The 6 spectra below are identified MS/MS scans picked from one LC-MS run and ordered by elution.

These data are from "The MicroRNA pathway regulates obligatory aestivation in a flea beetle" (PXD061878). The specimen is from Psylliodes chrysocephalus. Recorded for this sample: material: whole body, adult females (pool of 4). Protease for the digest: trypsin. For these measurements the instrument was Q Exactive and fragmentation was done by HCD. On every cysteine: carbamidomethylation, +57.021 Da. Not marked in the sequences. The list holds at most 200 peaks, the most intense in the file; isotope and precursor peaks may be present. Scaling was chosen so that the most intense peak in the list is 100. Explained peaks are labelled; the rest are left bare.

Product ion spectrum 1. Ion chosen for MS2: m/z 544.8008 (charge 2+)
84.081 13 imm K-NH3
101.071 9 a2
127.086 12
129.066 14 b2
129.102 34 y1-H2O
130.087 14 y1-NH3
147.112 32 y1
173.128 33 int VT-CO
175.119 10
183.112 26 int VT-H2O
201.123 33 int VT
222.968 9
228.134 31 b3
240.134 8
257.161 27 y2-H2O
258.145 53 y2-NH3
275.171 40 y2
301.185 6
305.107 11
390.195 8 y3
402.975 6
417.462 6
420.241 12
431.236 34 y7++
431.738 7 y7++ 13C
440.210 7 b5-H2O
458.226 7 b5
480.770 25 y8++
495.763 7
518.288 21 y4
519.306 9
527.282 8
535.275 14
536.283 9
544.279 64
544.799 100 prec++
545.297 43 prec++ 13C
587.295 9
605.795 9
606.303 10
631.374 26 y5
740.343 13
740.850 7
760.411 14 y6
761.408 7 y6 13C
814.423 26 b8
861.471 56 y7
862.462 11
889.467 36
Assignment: GAVTEIKDQK
Match confidence: near certain
Molecular formula: C46H81N13O17
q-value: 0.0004
Protein match: Uncharacterized protein (PSYICH_LOCUS13381, A0A9P0GET6)
Neutral mass: 1087.587 Da

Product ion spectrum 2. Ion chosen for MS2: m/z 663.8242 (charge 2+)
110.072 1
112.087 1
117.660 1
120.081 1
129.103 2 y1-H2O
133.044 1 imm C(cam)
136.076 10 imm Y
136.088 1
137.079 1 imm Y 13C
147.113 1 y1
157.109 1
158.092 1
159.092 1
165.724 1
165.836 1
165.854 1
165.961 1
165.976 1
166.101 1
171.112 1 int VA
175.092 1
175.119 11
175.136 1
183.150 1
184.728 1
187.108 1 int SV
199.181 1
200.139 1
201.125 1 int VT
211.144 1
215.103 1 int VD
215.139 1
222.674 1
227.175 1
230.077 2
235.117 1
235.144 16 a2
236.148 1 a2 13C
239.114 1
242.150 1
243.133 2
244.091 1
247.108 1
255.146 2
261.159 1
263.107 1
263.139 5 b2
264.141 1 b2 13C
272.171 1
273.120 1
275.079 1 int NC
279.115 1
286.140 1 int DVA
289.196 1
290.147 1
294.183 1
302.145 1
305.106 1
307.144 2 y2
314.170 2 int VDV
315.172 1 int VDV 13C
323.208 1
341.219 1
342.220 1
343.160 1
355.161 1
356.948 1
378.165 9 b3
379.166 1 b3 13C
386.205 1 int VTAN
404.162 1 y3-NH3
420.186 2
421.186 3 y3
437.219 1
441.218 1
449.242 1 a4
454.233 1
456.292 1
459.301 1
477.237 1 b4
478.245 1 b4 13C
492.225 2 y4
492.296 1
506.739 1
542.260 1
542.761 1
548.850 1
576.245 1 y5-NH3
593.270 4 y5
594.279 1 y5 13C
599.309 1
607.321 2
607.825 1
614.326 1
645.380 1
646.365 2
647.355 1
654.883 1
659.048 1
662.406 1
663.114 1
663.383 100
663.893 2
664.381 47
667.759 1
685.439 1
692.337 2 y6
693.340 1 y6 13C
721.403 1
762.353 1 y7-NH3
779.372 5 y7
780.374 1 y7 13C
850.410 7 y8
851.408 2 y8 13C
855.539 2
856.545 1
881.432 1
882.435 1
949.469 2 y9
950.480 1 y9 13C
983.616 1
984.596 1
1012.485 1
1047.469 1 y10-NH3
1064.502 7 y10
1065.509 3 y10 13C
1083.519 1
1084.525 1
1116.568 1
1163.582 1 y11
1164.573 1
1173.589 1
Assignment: YVDVASVTANCK
Match confidence: near certain
Molecular formula: C56H91N15O20S
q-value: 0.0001
Protein match: endo-polygalacturonase (PSYICH_LOCUS5657, A0A9P0CN80)
Neutral mass: 1325.634 Da

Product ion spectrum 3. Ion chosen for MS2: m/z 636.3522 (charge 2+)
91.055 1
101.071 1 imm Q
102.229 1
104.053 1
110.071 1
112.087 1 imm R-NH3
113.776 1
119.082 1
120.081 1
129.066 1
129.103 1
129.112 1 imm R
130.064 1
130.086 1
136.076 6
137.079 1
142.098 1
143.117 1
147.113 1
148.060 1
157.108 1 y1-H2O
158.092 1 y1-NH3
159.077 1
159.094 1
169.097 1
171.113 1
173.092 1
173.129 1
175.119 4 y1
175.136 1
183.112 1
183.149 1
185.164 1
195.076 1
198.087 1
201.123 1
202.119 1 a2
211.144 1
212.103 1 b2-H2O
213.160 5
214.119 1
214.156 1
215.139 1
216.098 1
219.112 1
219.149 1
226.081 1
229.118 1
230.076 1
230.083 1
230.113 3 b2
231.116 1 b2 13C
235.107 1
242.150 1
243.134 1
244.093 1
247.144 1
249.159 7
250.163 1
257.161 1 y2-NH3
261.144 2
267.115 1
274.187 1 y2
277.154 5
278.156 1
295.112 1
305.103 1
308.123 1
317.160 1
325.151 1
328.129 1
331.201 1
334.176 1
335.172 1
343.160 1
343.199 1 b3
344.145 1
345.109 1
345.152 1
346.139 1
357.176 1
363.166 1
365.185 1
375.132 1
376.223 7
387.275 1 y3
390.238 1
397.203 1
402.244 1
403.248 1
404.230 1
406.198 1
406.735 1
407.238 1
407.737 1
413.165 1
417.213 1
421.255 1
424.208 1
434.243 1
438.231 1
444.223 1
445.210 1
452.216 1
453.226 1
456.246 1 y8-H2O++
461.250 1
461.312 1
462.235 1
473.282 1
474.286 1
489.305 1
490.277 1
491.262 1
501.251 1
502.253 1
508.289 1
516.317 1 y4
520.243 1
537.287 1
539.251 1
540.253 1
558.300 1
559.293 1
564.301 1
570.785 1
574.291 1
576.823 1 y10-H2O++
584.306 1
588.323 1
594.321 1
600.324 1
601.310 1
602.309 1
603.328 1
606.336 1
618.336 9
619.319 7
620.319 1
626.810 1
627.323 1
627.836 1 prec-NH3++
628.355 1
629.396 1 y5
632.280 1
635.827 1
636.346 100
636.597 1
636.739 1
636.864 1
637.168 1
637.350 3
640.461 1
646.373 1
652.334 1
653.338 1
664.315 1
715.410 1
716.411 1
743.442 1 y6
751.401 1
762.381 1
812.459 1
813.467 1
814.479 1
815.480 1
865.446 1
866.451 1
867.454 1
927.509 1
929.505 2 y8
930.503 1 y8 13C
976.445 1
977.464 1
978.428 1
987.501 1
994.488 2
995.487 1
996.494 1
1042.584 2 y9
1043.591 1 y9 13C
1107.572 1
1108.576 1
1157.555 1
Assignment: TQIDANLEIVR
Match confidence: very likely
Molecular formula: C54H94N16O19
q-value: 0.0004
Protein match: Reticulon-like protein (PSYICH_LOCUS14001, A0A9P0GMG5)
Neutral mass: 1270.690 Da
Likely interfering peptide: IDDNPIEAGLGR, 2+, precursor 635.33. Ions: 229.118 (b2) | 344.145 (b3) | 402.244 (y4) | 473.282 (y5) | 715.410 (y7) | 812.459 (y8)

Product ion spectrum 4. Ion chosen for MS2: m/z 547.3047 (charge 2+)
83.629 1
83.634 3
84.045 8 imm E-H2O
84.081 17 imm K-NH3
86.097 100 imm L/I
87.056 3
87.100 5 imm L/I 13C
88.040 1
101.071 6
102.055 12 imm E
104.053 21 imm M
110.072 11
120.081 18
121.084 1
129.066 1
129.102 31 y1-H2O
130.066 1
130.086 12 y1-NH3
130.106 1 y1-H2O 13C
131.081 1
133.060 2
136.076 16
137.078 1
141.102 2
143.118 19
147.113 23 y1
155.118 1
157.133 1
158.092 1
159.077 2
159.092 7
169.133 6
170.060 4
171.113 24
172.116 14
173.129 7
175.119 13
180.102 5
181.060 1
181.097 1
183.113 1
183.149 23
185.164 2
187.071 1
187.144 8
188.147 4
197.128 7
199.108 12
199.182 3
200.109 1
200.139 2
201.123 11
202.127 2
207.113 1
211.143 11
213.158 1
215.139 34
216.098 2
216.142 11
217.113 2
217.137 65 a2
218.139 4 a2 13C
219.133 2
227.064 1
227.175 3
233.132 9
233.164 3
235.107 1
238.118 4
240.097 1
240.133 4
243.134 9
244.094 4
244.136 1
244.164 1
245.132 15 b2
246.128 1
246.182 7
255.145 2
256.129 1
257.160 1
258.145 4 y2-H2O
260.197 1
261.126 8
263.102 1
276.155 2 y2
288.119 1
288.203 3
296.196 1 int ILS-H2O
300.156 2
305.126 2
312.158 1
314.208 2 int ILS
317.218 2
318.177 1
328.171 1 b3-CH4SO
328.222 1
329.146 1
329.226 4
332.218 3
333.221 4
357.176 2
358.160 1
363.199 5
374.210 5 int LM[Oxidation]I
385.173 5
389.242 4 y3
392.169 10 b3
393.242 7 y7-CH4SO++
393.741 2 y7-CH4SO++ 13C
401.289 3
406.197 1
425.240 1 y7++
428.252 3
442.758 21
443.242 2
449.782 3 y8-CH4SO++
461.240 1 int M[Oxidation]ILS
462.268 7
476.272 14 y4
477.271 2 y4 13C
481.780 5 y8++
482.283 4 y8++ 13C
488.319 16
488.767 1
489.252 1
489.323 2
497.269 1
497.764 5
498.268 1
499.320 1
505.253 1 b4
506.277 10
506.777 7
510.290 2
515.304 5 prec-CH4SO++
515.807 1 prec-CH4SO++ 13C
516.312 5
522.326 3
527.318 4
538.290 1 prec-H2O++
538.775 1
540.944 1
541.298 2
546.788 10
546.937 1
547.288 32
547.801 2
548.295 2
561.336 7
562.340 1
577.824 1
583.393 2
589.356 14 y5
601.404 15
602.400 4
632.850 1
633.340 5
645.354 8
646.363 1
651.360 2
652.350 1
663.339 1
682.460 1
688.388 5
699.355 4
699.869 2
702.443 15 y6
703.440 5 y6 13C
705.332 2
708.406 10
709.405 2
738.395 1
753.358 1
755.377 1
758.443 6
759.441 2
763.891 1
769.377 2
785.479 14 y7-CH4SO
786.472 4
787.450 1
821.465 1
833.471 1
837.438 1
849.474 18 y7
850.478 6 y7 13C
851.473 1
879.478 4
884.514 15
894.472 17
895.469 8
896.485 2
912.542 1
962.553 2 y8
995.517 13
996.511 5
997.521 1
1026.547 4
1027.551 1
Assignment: MLM[Oxidation]ILSLEK
Match confidence: near certain
Molecular formula: C48H88N10O14S2
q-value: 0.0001
Protein match: Vitellogenin (PSYICH_LOCUS4159, A0A9P0GA57)
Neutral mass: 1092.595 Da

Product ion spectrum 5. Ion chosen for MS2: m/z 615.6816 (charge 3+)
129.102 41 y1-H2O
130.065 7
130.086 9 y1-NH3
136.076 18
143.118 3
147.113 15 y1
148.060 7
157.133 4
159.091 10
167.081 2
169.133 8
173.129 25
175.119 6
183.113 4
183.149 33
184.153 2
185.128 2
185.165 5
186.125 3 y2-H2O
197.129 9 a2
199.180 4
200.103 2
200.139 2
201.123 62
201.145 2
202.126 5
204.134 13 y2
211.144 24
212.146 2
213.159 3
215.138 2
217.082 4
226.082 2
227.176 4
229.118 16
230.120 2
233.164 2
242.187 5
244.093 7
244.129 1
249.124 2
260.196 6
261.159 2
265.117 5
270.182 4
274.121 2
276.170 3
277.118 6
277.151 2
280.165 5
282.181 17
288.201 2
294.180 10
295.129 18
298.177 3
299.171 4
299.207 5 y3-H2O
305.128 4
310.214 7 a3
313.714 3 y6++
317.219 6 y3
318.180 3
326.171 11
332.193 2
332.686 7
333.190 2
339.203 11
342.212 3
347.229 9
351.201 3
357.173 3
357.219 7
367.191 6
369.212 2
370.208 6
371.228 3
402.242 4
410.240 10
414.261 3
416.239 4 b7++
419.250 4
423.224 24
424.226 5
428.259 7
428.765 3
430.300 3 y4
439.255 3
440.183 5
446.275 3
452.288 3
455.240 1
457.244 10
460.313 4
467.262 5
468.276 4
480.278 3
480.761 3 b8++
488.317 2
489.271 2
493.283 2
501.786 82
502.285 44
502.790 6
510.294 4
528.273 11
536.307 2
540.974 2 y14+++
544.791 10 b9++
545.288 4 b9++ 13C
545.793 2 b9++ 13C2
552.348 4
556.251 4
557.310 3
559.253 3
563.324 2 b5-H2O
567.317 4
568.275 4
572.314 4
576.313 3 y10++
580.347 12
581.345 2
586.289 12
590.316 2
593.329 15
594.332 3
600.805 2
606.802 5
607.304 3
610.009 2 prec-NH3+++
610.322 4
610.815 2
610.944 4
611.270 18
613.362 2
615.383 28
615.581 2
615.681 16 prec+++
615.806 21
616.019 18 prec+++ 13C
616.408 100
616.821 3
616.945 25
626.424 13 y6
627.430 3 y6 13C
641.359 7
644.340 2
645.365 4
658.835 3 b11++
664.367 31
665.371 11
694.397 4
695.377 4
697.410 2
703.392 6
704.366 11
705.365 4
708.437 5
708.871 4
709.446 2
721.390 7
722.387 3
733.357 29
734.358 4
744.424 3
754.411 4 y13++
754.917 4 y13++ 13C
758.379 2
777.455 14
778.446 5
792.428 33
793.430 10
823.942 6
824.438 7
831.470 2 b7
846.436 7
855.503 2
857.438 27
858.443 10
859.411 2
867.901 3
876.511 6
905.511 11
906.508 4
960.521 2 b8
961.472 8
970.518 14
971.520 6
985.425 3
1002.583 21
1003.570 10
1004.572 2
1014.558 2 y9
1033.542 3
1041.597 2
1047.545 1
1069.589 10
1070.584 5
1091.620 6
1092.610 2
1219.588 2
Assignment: [Gln->pyro-Glu]-QLLDKLHEQMPVLLGK
Match confidence: very likely
Molecular formula: C84H141N21O23S
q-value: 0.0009
Protein match: glutathione transferase (PSYICH_LOCUS2702, A0A9P0CK29)
Neutral mass: 1844.023 Da
Likely interfering peptide: DLPLAQGIKFE, 2+, precursor 615.84. Ions: 148.060 (y1) | 229.118 (b2) | 295.129 (y2) | 326.171 (b3) | 423.224 (y3) | 439.255 (b4) | 510.294 (b5) | 536.307 (y4) | 593.329 (y5) | 721.390 (y6) | 792.428 (y7) | 905.511 (y8)

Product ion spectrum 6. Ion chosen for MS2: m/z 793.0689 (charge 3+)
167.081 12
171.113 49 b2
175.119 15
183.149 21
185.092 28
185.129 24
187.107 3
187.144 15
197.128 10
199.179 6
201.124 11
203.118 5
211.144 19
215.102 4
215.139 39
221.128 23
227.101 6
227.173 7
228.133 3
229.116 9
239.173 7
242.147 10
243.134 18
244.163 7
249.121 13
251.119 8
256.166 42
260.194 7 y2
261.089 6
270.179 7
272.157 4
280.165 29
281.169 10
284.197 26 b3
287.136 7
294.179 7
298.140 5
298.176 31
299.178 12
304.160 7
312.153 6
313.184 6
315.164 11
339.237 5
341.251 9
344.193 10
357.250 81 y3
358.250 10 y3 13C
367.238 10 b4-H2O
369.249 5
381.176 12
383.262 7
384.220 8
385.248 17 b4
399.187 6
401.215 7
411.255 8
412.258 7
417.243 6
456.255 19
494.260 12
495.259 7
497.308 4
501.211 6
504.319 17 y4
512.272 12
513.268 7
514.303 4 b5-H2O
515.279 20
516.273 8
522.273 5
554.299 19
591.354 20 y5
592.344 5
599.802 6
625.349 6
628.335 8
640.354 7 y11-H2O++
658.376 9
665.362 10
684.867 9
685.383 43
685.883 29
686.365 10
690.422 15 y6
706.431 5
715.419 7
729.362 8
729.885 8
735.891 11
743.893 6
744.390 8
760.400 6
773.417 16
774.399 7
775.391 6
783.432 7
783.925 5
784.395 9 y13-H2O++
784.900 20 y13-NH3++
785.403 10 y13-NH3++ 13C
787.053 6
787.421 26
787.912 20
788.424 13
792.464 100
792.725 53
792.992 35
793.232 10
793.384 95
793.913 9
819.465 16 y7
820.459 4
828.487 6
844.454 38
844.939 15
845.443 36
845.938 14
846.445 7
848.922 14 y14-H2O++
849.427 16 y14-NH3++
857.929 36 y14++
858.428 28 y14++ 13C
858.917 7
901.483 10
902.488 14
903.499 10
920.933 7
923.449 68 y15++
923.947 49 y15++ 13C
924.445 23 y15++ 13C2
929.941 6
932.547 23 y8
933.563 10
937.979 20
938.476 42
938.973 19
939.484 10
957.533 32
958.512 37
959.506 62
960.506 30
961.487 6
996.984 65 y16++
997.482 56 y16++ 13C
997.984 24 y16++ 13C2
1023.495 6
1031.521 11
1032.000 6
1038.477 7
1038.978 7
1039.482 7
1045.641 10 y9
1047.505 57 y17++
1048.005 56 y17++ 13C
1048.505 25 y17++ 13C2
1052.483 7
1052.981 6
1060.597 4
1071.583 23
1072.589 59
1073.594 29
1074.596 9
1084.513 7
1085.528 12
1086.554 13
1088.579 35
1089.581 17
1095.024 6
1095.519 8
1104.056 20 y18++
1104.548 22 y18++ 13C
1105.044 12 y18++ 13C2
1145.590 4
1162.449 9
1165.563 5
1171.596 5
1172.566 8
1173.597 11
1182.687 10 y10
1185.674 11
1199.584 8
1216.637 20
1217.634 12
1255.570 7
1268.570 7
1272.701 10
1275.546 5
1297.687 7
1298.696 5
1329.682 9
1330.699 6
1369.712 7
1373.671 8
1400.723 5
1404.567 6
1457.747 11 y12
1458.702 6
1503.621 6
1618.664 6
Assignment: GILTFMEQCDHIIEVSFPIK
Match confidence: near certain
Molecular formula: C108H169N25O31S2
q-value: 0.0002
Protein match: glutamate dehydrogenase [NAD(P)(+)] (PSYICH_LOCUS13718, A0A9P0D849)
Neutral mass: 2376.185 Da
Likely interfering peptide: IAALQMLADQLIER, 2+, precursor 792.94. Ions: 175.119 (y1) | 185.129 (b2) | 256.166 (b3) | 304.160 (y2) | 369.249 (b4) | 497.308 (b5) | 773.417 (y6) | 844.454 (y7) | 957.533 (y8) | 1088.579 (y9) | 1216.637 (y10)